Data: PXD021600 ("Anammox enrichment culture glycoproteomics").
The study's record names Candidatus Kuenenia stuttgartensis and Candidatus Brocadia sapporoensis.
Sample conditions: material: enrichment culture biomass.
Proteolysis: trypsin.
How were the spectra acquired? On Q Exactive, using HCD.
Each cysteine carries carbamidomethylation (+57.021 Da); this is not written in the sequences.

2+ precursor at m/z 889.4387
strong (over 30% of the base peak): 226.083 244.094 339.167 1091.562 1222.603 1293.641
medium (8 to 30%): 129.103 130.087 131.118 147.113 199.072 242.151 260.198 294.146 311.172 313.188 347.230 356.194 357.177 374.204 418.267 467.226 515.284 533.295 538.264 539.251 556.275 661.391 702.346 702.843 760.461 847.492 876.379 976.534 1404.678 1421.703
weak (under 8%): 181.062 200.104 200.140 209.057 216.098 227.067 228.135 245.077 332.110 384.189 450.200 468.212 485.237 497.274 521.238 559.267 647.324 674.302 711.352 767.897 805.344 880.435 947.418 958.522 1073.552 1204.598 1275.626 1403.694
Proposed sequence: ENLQAMDESVKDASLK (confident)
Formula: C73H124N20O29S; Monoisotopic mass: 1776.8564 Da; Mass error: +3.6 ppm; Share of listed intensity explained: 86%; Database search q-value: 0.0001; Neutral mass: 1776.863 Da; Residues the ladder does not order: E1-N2
Peaks accounted for:
| m/z | ion |
|---|---|
| 147.113 | y1+ |
| 260.198 | y2+ |
| 347.230 | y3+ |
| 418.267 | y4+ |
| 533.295 | y5+ |
| 661.391 | y6+ |
| 760.461 | y7+ |
| 847.492 | y8+ |
| 976.534 | y9+ |
| 1091.562 | y10+ |
| 1222.603 | y11+ |
| 1293.641 | y12+ |
| 647.324 | y12++ |
| 1421.703 | y13+ |
| 711.352 | y13++ |
| 767.897 | y14++ |
| 244.094 | b2+ |
| 357.177 | b3+ |
| 485.237 | b4+ |
| 556.275 | b5+ |
| 129.103 | y1-H2O+ |
| 130.087 | y1-NH3+ |
| 515.284 | y5-H2O+ |
| 958.522 | y9-H2O+ |
| 1073.552 | y10-H2O+ |
| 1204.598 | y11-H2O+ |
| 1275.626 | y12-H2O+ |
| 1403.694 | y13-H2O+ |
| 1404.678 | y13-NH3+ |
| 702.346 | y13-H2O++ |
| 702.843 | y13-NH3++ |
| 226.083 | b2-H2O+ |
| 227.067 | b2-NH3+ |
| 339.167 | b3-H2O+ |
| 467.226 | b4-H2O+ |
| 468.212 | b4-NH3+ |
| 538.264 | b5-H2O+ |
| 539.251 | b5-NH3+ |
| 216.098 | a2+ |
| 880.435 | precursor-H2O++ |
| 200.104 | int QA |
| 200.140 | int NL-CO |
| 228.135 | int NL |
| 242.151 | int LQ |
| 245.077 | int DE |
| 313.188 | int LQA |
| 332.110 | int DES |
| 356.194 | int NLQ |